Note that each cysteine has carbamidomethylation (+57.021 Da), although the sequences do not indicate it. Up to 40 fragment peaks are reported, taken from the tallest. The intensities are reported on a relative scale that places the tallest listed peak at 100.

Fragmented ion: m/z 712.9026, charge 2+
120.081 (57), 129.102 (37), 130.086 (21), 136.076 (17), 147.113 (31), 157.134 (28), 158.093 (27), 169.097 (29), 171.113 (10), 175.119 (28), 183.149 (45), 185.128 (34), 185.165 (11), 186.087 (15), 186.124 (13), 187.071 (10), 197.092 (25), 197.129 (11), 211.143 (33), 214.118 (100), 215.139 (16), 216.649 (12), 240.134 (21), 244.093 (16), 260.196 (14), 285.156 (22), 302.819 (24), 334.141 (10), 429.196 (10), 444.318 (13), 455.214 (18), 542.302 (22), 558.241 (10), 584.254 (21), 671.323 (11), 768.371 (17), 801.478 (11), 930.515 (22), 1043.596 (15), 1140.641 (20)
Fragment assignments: 129.10 is y1-H2O, 130.09 is y1-NH3, 147.11 is y1, 186.12 is a2, 197.09 is b2-NH3, 214.12 is b2, 260.20 is y2, 285.16 is b3, 429.20 is int(DEIA), 444.32 is y4, 455.21 is int(PLED), 584.25 is int(PLEDE), 801.48 is y7, 930.52 is y8, 1043.60 is y9, 1140.64 is y10
Call: VNAPLEDEIALLK
Confidence: 0.99
Mods: none | Molecular formula: C64H109N15O21 | Precursor mass error: -1.1 ppm | Backbone bonds with an ion: 8 of 12 | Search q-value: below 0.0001 | Protein match: NAD(P) transhydrogenase subunit alpha (pntA, B4ETT0) | Protein's organism: Proteus mirabilis | Precursor neutral mass: 1423.791 Da | Stretches of unproven order: V1-N2, D7-I9, A10-L11

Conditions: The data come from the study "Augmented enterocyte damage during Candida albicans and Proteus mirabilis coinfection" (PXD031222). The study's record names Candida albicans and Proteus mirabilis HI4320. Conditions of this sample: strain: HI4320; medium: KBM cell culture medium; treatment: none (unconditioned medium); time: 5 h. Protein digestion was performed with trypsin. The instrument was Q Exactive HF.